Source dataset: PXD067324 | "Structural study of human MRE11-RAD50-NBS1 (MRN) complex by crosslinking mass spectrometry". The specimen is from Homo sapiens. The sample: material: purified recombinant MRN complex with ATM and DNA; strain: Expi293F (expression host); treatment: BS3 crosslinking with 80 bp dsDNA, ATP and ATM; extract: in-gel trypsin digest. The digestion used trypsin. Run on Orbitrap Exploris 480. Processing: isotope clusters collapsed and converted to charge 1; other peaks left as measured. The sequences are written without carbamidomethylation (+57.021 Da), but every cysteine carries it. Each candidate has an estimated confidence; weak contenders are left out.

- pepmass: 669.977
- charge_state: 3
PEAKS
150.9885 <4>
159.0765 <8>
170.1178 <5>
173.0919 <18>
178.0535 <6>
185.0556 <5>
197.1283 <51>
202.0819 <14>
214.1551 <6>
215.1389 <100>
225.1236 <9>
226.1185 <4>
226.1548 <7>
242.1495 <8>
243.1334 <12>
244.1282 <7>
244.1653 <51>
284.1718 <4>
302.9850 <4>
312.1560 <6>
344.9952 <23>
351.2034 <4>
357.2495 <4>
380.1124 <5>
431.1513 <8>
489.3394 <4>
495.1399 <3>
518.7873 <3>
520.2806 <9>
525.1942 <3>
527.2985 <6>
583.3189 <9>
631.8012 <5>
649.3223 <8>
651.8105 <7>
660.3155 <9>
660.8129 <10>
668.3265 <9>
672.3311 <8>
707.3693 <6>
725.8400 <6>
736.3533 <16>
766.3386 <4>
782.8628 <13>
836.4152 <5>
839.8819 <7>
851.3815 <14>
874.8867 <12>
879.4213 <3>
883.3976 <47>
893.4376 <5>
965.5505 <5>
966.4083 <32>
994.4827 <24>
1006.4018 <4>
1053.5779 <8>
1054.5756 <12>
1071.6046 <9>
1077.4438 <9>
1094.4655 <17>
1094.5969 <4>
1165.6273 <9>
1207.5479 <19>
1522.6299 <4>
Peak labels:
- y2+, 244.1653
- y3+, 357.2495
- y4+, 520.2806
- y5+, 649.3223
- y6+, 736.3533
- y7+, 851.3815
- y8+, 966.4083
- y9+, 1094.4655
- y10+, 1207.5479
- y11++, 668.3265
- y12++, 725.8400
- y13++, 782.8628
- y14++, 839.8819
- y15++, 883.3976
- b2+, 243.1334
- y2-H2O+, 226.1548
- y9-NH3+, 1077.4438
- y15-NH3++, 874.8867
- b2-H2O+, 225.1236
- b3-H2O+, 312.1560
- a2+, 215.1389
- internal-SN, 202.0819
- internal-LQ-CO, 214.1551
- internal-LQ, 242.1495
- internal-DK, 244.1282
- internal-SEM[Dioxidation], 380.1124
- internal-SNND, 431.1513
- internal-DSEM[Dioxidation], 495.1399
Peptide call: EISNNDKLQDDSEM[Dioxidation]LPK
Conf.: probable, 90%
Other contenders: nothing close
Modified residues: dioxidation on M14
Calculated mass: 2006.9103 Da
Explained intensity: 60%
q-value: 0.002
Source protein: Nibrin (NBN, O60934)
Taxon: Homo sapiens
Measured neutral mass: 2006.909 Da